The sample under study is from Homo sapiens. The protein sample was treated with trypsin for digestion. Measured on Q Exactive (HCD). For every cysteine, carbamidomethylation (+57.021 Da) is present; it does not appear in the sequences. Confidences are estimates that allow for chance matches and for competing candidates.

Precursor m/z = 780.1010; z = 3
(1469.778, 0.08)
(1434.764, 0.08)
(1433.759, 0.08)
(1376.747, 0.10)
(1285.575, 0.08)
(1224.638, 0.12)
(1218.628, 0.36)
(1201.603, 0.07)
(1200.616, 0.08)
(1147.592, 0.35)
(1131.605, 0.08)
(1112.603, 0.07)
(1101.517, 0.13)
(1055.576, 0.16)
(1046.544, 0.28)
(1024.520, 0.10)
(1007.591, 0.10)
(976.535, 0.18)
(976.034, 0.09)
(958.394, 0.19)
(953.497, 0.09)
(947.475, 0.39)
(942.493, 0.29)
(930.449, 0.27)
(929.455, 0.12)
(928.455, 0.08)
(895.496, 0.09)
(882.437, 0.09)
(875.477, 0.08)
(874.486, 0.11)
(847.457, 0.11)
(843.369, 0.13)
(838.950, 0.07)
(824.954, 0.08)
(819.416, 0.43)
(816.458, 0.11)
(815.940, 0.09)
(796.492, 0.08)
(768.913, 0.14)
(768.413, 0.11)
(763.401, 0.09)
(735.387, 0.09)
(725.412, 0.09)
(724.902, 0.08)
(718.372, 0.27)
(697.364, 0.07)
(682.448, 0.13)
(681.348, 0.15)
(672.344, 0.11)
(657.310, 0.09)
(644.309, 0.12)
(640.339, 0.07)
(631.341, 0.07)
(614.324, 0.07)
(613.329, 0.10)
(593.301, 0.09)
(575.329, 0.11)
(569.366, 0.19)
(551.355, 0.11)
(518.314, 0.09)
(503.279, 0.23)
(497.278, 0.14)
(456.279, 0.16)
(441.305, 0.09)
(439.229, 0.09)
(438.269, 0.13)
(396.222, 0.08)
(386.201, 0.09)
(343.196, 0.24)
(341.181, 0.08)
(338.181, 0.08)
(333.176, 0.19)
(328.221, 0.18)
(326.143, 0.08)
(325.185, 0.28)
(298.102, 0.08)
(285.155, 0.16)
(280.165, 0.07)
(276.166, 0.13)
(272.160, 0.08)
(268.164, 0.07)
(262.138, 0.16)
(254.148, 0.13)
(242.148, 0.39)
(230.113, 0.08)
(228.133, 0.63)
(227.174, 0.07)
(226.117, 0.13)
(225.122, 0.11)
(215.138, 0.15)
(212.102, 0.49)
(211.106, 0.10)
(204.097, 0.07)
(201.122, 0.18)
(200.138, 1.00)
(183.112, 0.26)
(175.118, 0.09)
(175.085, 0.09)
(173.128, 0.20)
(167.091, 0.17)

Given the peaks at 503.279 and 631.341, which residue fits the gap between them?
Difference 128.062, in line with glutamine (Q) (residue mass 128.059).

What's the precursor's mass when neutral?
2337.281 Da, which is the difference m/z − 1.00728 multiplied by 3.

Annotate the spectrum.
262.138: y2 +DK, 333.176: y3 +A, 167.091: y3++, 503.279: y5 +GL, 631.341: y6 +Q, 718.372: y7 +S, 819.416: y8 +T, 947.475: y9 +Q, 1046.544: y10 +V, 1147.592: y11 +T, 1218.628: y12 +A, 242.148: b2 +IQ, 343.196: b3 +T, 456.279: b4 +L, 569.366: b5 +L, 682.448: b6 +I, 796.492: b7 +N, 1007.591: b9 +PN, 613.329: y6-H2O, 929.455: y9-H2O, 930.449: y9-NH3, 1200.616: y12-H2O, 1201.603: y12-NH3, 763.401: y15-NH3++, 225.122: b2-NH3, 325.185: b3-H2O, 438.269: b4-H2O, 551.355: b5-H2O, 254.148: ATV-H2O internal, 272.160: ATV internal, 326.143: NPN internal, 328.221: TLL internal, 386.201: SQGL internal, 396.222: PNIA internal, 439.229: INPN internal, 441.305: TLLI internal

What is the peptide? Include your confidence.
IQTLLINPNIATVQTSQGLADK [99%]

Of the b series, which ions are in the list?
b2, b3, b4, b5, b6, b7 and b9.

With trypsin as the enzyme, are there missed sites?
There are none.

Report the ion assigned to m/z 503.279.
m/z 503.279, ion y5, the last 5 residues (GLADK), charge 1+.